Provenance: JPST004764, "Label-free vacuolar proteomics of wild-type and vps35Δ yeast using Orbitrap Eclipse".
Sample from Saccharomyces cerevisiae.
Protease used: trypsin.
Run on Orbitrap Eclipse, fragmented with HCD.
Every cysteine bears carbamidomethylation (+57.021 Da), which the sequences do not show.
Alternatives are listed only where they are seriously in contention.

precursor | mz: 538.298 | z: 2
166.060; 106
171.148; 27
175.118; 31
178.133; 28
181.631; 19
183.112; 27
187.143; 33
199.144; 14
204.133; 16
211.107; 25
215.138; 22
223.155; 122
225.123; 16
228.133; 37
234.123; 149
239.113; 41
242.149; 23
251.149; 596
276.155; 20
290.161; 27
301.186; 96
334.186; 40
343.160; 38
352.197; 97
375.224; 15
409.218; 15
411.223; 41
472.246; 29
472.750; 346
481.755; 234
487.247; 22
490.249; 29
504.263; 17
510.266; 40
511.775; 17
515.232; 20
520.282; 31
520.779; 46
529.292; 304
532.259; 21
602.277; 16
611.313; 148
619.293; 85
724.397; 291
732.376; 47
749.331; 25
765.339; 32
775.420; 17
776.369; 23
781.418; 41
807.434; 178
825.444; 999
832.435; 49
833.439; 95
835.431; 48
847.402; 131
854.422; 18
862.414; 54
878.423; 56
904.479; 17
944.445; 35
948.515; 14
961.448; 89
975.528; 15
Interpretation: LHTLTTSFR
Estimated probability: 99%
Modifications: none | Chemical formula: C48H78N14O14 | Calculated monoisotopic mass: 1074.5822 Da | Intensity explained: 65% | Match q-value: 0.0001 | Protein's organism: Saccharomyces cerevisiae
Identified fragments:
166.060; 106 "none"
171.148; 27 "none"
175.118; 31 "y_1"
178.133; 28 "none"
181.631; 19 "none"
183.112; 27 "none"
187.143; 33 "int TL-CO"
199.144; 14 "none"
204.133; 16 "none"
211.107; 25 "none"
215.138; 22 "int TL"
223.155; 122 "a_2"
225.123; 16 "none"
228.133; 37 "none"
234.123; 149 "none"
239.113; 41 "int HT"
242.149; 23 "none"
251.149; 596 "b_2"
276.155; 20 "none"
290.161; 27 "none"
301.186; 96 "none"
334.186; 40 "none"
343.160; 38 "none"
352.197; 97 "b_3"
375.224; 15 "none"
409.218; 15 "y_3"
411.223; 41 "none"
472.246; 29 "none"
472.750; 346 "y_8-H2O 2+"
481.755; 234 "y_8 2+"
487.247; 22 "none"
490.249; 29 "none"
504.263; 17 "none"
510.266; 40 "y_4"
511.775; 17 "none"
515.232; 20 "none"
520.282; 31 "none"
520.779; 46 "none"
529.292; 304 "parent-H2O 2+"
532.259; 21 "none"
602.277; 16 "none"
611.313; 148 "y_5"
619.293; 85 "none"
724.397; 291 "y_6"
732.376; 47 "none"
749.331; 25 "none"
765.339; 32 "none"
775.420; 17 "none"
776.369; 23 "none"
781.418; 41 "none"
807.434; 178 "y_7-H2O"
825.444; 999 "y_7"
832.435; 49 "none"
833.439; 95 "none"
835.431; 48 "none"
847.402; 131 "none"
854.422; 18 "none"
862.414; 54 "none"
878.423; 56 "none"
904.479; 17 "none"
944.445; 35 "none"
948.515; 14 "none"
961.448; 89 "none"
975.528; 15 "none"